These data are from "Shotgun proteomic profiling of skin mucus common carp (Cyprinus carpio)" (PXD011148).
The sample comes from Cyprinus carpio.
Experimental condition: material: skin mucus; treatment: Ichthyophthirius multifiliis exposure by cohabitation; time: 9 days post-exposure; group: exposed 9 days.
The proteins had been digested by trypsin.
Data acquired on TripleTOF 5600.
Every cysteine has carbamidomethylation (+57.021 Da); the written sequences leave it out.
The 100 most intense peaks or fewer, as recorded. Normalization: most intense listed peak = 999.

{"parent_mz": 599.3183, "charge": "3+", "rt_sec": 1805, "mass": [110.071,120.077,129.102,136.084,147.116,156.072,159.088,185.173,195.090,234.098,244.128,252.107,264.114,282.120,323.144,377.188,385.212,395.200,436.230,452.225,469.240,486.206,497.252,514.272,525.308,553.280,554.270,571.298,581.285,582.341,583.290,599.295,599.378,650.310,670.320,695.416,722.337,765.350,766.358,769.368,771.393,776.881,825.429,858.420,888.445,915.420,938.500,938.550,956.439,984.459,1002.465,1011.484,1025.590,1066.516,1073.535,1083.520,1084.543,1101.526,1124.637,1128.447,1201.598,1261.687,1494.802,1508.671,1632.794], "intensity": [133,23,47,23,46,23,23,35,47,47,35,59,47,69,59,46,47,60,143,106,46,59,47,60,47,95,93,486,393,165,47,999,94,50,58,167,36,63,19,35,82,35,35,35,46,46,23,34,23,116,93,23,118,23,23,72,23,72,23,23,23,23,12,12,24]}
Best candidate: SGVYQHVSGSVLGGHAIK (99%)
PTMs: none; Bond coverage: 11 of 17; Measured neutral mass: 1794.933 Da
Marked peaks: y5 = 525.308 | y6 = 582.341 | y7 = 695.416 | y10 = 938.550 | y11 = 1025.590 | y12 = 1124.637 | y13 = 1261.687 | b3 = 244.128 | b7 = 771.393 | b8 = 858.420 | b9 = 915.420 | b10 = 1002.465 | b11 = 1101.526 | b17²⁺ = 825.429 | y1-H2O = 129.102 | b7-H2O²⁺ = 377.188 | b10-H2O = 984.459 | b11-H2O = 1083.520 | b17-NH3 = 1632.794 | a11 = 1073.535 | int GGH = 252.107 | int GGHA = 323.144 | int QHVS = 452.225 | imm. H = 110.071